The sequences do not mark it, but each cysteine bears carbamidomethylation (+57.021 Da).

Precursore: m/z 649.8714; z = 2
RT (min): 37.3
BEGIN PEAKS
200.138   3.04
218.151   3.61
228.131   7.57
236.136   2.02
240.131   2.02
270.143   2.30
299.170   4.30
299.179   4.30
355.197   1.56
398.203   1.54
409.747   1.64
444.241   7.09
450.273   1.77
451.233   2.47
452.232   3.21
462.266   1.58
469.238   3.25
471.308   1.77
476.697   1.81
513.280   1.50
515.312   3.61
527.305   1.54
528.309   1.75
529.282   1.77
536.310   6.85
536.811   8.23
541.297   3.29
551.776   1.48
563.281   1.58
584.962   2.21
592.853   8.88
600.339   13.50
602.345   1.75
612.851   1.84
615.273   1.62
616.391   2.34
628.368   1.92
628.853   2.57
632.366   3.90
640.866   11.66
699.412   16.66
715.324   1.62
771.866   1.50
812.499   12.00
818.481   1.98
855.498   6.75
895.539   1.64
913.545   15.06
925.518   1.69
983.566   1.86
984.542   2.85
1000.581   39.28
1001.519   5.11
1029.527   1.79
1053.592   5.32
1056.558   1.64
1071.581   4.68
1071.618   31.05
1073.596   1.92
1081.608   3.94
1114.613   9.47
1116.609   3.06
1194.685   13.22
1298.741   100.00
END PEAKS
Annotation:
a2: 200.138
y2: 218.151
b2: 228.131
b3: 299.170
y4: 444.241
b5-H2O: 469.238
y10-H2O++: 527.305
y10++: 536.310
y10++ iso1: 536.811
b10++: 541.297
y11++: 592.853
b6: 600.339
precursor-H2O++: 640.866
b7: 699.412
y7: 812.499
b8: 855.498
y8-H2O: 895.539
y8: 913.545
y9-NH3: 983.566
y9: 1000.581
y10-H2O: 1053.592
y10: 1071.618
b10: 1081.608
precursor: 1298.741
Candidate: NLASTIVRPEAK, 0.99
Mods: none | Elemental formula: C56H99N17O18 | Monoisotopic mass: 1297.7354 Da | Precursor mass error: -5.5 ppm | Bond coverage: 9 of 11 | Species: Caulobacter vibrioides | Neutral mass: 1297.728 Da | Residues whose order the peaks leave open: P9-E10, A11-K12

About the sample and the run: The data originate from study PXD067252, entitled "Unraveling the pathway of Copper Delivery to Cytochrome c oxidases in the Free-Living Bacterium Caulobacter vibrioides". Sample organism: Caulobacter vibrioides NA1000. The sample: strain: NA1000; material: whole cells. Proteolytic enzyme: trypsin. For these measurements the instrument was timsTOF Pro.